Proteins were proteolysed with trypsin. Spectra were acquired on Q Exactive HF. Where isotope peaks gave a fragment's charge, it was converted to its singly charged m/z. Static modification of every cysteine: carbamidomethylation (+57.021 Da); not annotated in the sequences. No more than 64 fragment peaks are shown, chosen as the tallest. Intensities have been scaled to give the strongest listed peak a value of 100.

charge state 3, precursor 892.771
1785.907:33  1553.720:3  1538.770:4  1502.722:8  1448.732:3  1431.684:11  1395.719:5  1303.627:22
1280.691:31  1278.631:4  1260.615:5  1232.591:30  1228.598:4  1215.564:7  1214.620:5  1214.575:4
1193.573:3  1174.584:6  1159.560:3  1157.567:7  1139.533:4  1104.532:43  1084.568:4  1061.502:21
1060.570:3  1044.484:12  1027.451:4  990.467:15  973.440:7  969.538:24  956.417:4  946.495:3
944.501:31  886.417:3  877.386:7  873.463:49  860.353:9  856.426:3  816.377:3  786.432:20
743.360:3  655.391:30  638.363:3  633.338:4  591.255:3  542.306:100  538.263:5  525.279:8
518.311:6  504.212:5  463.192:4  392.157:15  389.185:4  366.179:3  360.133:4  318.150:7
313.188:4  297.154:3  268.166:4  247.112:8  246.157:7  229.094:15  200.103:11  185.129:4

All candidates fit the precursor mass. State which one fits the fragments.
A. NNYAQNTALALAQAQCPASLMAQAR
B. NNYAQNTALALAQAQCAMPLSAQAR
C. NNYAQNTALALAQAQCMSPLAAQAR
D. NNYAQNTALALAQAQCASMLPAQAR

NNYAQNTALALAQAQCASMLPAQAR, listed as D. Counting the matched b and y ions gives 15 for A, 16 for B, 15 for C and 19 for D.

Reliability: 99%
Annotation: 185.129 int. AL, 200.103 int. AQ, 229.094 b2, 246.157 y2, 297.154 int. PAQ, 313.188 int. LAQ, 360.133 int. AQC, 392.157 b3, 463.192 b4, 525.279 y5-NH3, 542.306 y5, 591.255 b5, 638.363 y6-NH3, 655.391 y6, 743.360 y14-NH3++, 786.432 y7, 860.353 b8-NH3, 873.463 y8, 877.386 b8, 944.501 y9, 973.440 b9-NH3, 990.467 b9, 1044.484 b10-NH3, 1061.502 b10, 1104.532 y10, 1157.567 b11-NH3, 1174.584 b11, 1214.575 y11-H2O, 1215.564 y11-NH3, 1228.598 b12-NH3, 1232.591 y11, 1303.627 y12, 1431.684 y13, 1502.722 y14